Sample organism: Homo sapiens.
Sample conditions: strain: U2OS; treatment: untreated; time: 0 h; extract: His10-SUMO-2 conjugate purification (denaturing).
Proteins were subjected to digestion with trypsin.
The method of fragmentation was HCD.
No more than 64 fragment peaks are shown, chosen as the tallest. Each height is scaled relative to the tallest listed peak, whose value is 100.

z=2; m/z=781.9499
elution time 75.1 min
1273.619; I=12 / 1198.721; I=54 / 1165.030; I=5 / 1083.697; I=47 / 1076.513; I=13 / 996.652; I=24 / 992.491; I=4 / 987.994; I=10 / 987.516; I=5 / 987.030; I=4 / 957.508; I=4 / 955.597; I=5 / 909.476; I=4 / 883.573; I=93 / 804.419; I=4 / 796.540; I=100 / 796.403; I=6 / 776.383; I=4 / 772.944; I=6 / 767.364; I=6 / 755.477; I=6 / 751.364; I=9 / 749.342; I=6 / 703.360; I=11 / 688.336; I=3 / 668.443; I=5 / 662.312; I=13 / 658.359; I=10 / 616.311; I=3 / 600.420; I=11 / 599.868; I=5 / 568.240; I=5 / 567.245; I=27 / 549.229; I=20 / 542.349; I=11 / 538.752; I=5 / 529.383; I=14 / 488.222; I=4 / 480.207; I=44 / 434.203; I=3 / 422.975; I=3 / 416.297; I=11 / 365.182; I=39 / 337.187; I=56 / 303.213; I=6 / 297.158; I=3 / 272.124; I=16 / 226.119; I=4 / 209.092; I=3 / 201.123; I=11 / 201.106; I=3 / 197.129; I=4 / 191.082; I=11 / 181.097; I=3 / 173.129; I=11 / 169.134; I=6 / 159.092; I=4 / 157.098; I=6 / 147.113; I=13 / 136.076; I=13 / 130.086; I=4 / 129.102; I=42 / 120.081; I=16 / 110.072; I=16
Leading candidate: [Gln->pyro-Glu]-QPGVDSLSPVALLRK (99%)
Formula: C70H119N19O21
Monoisotopic mass: 1561.8828 Da
Precursor error: +1.6 ppm
Matched intensity: 78%
Source protein: Zinc finger MYM-type protein 5 (ZMYM5, Q9UJ78)
Position in protein: 211-225
Residues whose order the peaks leave open: Q1-P2, G3-V4, P9-V10
Fragment ions:
y1-H2O 129.10
y1-NH3 130.09
y1 147.11
int. GV 157.10
int. PV-CO 169.13
int. SL-CO 173.13
a2 181.10
b2-H2O 191.08
int. PV 197.13
int. SL 201.12
b2 209.09
int. GVD 272.12
y2 303.21
a4 337.19
b4 365.18
y3 416.30
b5 480.21
y4 529.38
y10 2+ 542.35
b6-H2O 549.23
b6 567.25
y11 2+ 599.87
y5 600.42
b7-H2O 662.31
b8-H2O 749.34
b8 767.36
prec-H2O 2+ 772.94
y7 796.54
y8 883.57
y9 996.65
y10 1083.70
y11 1198.72